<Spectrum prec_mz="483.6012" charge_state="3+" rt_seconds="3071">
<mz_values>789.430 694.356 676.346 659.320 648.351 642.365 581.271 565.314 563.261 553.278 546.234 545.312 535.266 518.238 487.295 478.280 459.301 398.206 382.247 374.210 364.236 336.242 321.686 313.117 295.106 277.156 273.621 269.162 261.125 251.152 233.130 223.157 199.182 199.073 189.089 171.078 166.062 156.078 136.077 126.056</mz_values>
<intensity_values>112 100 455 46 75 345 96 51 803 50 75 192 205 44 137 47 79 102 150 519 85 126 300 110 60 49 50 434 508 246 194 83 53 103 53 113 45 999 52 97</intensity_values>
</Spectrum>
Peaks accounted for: 136.077 immonium Y | 156.078 y1 | 189.089 a2 | 199.073 b2-H2O | 233.130 int. PY-CO | 251.152 y2-H2O | 261.125 int. PY | 269.162 y2 | 277.156 int. YI | 313.117 b3-H2O | 321.686 y5++ | 364.236 y3-H2O | 374.210 int. IPY | 382.247 y3 | 478.280 int. NIHL | 487.295 int. LIPY | 545.312 y4 | 553.278 a5 | 563.261 b5-H2O | 581.271 b5 | 642.365 y5 | 676.346 b6-H2O | 694.356 b6 | 789.430 b7-H2O
Candidate sequences:
1. ESNIHLIPYIIH [0.99]
Precursor mass error: -0.4 ppm
Bonds covered: 7 of 11
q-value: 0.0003
Precursor neutral mass: 1447.782 Da
Peptide ends: one end was not made by the enzyme

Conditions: Protease used: trypsin. Spectra from Orbitrap Exploris 480, fragmentation method HCD.